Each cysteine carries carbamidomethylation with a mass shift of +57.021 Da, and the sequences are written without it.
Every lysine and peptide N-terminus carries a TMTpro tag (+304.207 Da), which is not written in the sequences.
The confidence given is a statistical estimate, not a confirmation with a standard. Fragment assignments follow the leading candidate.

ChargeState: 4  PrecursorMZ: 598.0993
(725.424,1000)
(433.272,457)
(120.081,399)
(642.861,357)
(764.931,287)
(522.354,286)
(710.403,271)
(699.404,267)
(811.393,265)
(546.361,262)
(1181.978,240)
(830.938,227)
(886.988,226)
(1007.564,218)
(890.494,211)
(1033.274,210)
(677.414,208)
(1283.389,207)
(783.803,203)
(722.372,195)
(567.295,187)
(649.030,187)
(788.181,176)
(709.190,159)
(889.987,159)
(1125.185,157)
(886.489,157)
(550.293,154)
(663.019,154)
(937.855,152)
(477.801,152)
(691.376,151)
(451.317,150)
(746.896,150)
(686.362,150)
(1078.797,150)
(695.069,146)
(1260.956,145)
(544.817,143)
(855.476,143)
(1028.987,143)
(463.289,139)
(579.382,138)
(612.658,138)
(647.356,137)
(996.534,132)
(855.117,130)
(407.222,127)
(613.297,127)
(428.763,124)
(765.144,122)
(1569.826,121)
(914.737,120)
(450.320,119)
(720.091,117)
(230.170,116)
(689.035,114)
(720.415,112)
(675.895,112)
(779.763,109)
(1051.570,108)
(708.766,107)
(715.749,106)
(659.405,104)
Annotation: {"451.317": "y(1)", "522.354": "y(2)", "642.861": "y(9)^2", "699.404": "y(10)^2", "764.931": "y(11)^2", "433.272": "b(2)", "546.361": "b(3)", "855.476": "b(13)^2", "889.987": "b(14)-18^2", "890.494": "b(14)-17^2", "120.081": "immonium F"}
Best match: GAILTTMLVSRN(deam)FSAAK
ID confidence: good, 90%
Alternative assignments: none in contention
Molecular formula: C94[13C]14H183N23[15N]4O30S
Monoisotopic mass: 2388.3696 Da
Error: -0.6 ppm
Share of listed intensity explained: 25%
Bonds covered: 8 of 16
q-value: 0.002
Taxon: Homo sapiens
Order taken from the database: G1-A2, L4-T6, V9-F13, S14-A15

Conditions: Sample source (organism): Homo sapiens. Sample details: run type: fraction series; material: spinal cord tissue; extract: high-pH reversed-phase peptide fraction; fraction: 43. Proteins were digested with trypsin. MS instrument: Orbitrap Astral | fragmentation: HCD.